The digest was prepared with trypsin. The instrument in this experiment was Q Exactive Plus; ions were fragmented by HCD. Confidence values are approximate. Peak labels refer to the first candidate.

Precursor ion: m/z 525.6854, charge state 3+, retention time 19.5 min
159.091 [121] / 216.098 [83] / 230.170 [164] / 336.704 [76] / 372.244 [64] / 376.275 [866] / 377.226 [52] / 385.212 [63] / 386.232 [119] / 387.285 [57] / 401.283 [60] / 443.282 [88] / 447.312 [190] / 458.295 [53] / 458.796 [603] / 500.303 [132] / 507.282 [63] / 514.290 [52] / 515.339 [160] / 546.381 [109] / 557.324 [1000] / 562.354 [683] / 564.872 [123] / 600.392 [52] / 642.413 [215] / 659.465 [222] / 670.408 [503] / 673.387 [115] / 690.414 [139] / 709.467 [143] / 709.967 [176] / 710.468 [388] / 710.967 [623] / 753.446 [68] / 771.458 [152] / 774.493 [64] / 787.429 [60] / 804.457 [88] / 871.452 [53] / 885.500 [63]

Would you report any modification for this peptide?
Yes, it is modified: a TMT 6/10/11-plex tag on the N-terminus, a TMT 6/10/11-plex tag on K1 and a TMT 6/10/11-plex tag on K8.

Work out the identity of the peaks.
376.275 = y1 | 447.312 = y2 | 546.381 = y3 | 659.465 = y4 | 774.493 = y5 | 401.283 = b3(2+) | 458.796 = b4(2+) | 515.339 = b5(2+) | 564.872 = b6(2+) | 600.392 = b7(2+) | 230.170 = intact tag

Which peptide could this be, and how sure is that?
[TMT6plex]-K[TMT6plex]TLDLVAK[TMT6plex]
Probability correct: 99%
Further peaks fit a co-eluting peptide: [TMT6plex]-AAAGGITNQWK[TMT6plex], 3+, precursor 525.64. Ions: 372.244 = b2 | 443.282 = b3 | 500.303 = b4 | 557.324 = b5 | 562.354 = y2 | 670.408 = b6 | 690.414 = y3 | 771.458 = b7 | 804.457 = y4 | 885.500 = b8